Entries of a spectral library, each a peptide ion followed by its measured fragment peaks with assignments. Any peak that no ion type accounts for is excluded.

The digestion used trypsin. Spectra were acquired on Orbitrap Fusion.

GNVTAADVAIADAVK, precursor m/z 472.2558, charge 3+
129.102	5	y1-H2O
130.086	5	y1-NH3
145.097	14	int. TA-CO
147.113	12	y1
155.045	14	b2-NH3
157.133	18	int. AI-CO
172.071	50	b2
173.092	16	int. TA
185.128	8	int. AI
187.071	5	int. AD
201.123	6	int. VT
226.118	14	int. TAA-H2O
244.129	5	int. TAA
246.181	11	y2
258.108	26	int. AAD
271.140	13	b3
286.140	8	int. ADV
300.156	7	int. IAD
308.687	8	y6^2+
317.219	18	y3
355.162	9	b4-NH3
357.177	17	int. AADV
359.156	16	int. TAAD
371.193	13	int. AIAD
372.189	11	b4
425.217	9	b5-H2O
426.202	5	b5-NH3
432.246	23	y4
443.226	7	b5
497.237	7	b6-NH3
503.283	100	y5
514.263	7	b6
611.280	7	b7-H2O
612.264	12	b7-NH3
616.367	94	y6
629.290	21	b7
687.404	90	y7
710.348	6	b8-H2O
711.334	11	b8-NH3
728.359	12	b8
782.371	6	b9-NH3
786.472	13	y8
799.395	6	b9
901.499	18	y9
972.534	20	y10
1043.571	7	y11
ID confidence: 99%